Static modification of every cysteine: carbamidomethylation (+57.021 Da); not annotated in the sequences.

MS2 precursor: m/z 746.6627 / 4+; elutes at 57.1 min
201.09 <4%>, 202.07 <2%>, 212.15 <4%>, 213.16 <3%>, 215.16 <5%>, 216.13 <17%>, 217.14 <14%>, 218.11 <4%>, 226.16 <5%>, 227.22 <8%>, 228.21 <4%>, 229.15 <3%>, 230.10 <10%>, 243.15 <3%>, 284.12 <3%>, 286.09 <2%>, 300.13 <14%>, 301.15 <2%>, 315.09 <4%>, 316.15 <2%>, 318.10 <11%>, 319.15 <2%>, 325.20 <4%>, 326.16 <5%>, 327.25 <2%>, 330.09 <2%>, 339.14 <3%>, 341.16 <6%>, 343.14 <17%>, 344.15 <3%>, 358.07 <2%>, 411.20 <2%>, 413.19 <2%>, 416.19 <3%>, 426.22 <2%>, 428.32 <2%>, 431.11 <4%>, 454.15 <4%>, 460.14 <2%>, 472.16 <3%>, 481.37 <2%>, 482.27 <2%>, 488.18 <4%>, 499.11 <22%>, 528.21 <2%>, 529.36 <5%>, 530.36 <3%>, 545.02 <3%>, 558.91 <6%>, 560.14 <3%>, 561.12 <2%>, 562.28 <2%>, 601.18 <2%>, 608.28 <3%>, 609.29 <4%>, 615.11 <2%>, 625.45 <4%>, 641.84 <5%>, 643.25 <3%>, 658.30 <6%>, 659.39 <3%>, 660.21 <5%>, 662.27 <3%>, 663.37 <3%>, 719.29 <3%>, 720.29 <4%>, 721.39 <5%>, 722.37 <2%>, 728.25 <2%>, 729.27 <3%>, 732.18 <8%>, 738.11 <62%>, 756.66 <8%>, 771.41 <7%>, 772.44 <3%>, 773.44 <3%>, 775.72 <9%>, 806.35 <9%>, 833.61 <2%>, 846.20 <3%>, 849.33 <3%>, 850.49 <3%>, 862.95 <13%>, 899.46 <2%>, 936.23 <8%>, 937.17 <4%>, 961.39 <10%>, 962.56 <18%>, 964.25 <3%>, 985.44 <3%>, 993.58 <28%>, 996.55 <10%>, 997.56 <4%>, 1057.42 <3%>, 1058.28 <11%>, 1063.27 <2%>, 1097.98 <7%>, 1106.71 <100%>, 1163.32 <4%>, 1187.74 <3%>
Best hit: TSELNDIPENFIVRPYVPQLEILKR (confident)
Mods: none
Monoisotopic mass: 2982.6179 Da
Intensity explained: 31%
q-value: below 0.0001
Precursor neutral mass: 2982.622 Da
Assignments:
mz,ion
416.19,y3
529.36,y4
658.30,y5
771.41,y6
899.46,y7
996.55,y8
862.95,y14++
993.58,y16++
738.11,y18+++
775.72,y19+++
318.10,b3
431.11,b4
216.13,b4++
660.21,b6
300.13,b3-H2O
659.39,y5 isotope
772.44,y6 isotope
997.56,y8 isotope

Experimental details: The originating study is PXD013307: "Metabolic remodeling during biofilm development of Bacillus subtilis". The sample analysed here came from Bacillus subtilis subsp. subtilis NCIB 3610 = ATCC 6051 = DSM 10. Experimental condition: strain: NCIB 3610; material: pellicle biofilm cells; time: 28 h. Proteins were subjected to digestion with trypsin. The peptide ions were fragmented by HCD. MS2 resolution: low (0.5 m/z tolerance).